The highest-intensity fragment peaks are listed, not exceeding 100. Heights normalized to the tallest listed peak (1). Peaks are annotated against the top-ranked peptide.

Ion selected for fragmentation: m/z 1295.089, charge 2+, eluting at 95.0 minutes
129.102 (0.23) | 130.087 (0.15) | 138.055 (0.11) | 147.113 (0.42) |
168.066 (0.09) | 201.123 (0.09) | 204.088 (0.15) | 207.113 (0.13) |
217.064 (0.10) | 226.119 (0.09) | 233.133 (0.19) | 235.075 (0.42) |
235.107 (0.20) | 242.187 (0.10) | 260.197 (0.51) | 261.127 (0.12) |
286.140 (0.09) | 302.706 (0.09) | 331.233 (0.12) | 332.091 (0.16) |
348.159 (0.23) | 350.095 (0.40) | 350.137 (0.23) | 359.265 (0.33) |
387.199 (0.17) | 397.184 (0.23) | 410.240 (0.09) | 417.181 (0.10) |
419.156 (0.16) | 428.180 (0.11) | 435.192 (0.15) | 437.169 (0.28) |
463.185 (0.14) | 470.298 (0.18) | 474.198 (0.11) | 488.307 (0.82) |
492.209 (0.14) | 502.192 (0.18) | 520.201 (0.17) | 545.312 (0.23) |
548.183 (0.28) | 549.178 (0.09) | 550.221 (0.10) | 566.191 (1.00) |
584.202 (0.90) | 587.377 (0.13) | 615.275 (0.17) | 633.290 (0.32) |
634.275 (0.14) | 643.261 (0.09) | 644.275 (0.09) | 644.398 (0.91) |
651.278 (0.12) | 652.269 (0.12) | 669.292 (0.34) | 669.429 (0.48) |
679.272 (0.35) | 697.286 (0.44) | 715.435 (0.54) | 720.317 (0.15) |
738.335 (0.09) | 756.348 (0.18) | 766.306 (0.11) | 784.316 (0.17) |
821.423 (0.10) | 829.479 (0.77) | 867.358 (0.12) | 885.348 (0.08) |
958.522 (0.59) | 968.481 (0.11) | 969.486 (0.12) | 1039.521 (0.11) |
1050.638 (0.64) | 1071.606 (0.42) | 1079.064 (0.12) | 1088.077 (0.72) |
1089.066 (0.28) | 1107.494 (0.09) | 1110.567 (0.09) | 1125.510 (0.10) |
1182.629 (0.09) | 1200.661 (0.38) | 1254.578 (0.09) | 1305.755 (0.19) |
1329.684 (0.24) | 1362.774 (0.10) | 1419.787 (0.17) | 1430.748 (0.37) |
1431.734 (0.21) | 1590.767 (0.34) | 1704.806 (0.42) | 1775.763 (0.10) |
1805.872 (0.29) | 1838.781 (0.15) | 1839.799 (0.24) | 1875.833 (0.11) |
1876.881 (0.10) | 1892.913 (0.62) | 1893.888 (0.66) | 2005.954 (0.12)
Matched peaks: 147.113 [y1 +K], 260.197 [y2 +L], 359.265 [y3 +V], 488.307 [y4 +E], 587.377 [y5 +V], 644.398 [y6 +G], 715.435 [y7 +A], 829.479 [y8 +N], 958.522 [y9 +E], 1071.606 [y10 +L], 1329.684 [y12 +EE], 1430.748 [y13 +T], 1590.767 [y14 +C(cam)], 1704.806 [y15 +N], 1805.872 [y16 +T], 235.107 [b2 +SF], 350.137 [b3 +D], 437.169 [b4 +S], 584.202 [b5 +M(ox)], 697.286 [b6 +I], 784.316 [b7 +S], 129.102 [y1-H2O], 130.087 [y1-NH3], 242.187 [y2-H2O], 470.298 [y4-H2O], 1182.629 [y11-H2O], 419.156 [b4-H2O], 520.201 [b5-CH4SO], 566.191 [b5-H2O], 633.290 [b6-CH4SO], 679.272 [b6-H2O], 720.317 [b7-CH4SO], 766.306 [b7-H2O], 867.358 [b8-H2O], 207.113 [a2], 669.292 [a6], 201.123 [int(IS)], 217.064 [int(SM(ox)-H2O)], 233.133 [int(M(ox)I-CO)], 235.075 [int(SM(ox))], 261.127 [int(M(ox)I)], 286.140 [int(GVE)], 348.159 [int(SM(ox)I)], 435.192 [int(SM(ox)IS)], 463.185 [int(DSM(ox)I)]
First choice: SFDSM(ox)ISTNC(cam)TEELENAGVEVLK (prob. 0.99)
Explained intensity: 58%
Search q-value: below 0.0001
Organism: Homo sapiens
Measured neutral mass: 2588.163 Da

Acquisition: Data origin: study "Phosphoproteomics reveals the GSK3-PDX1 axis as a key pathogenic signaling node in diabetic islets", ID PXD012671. The study covers Homo sapiens and Mus musculus. Recorded for this sample: material: pancreatic islets. Proteolysis: trypsin. How were the spectra acquired? On Q Exactive, using HCD.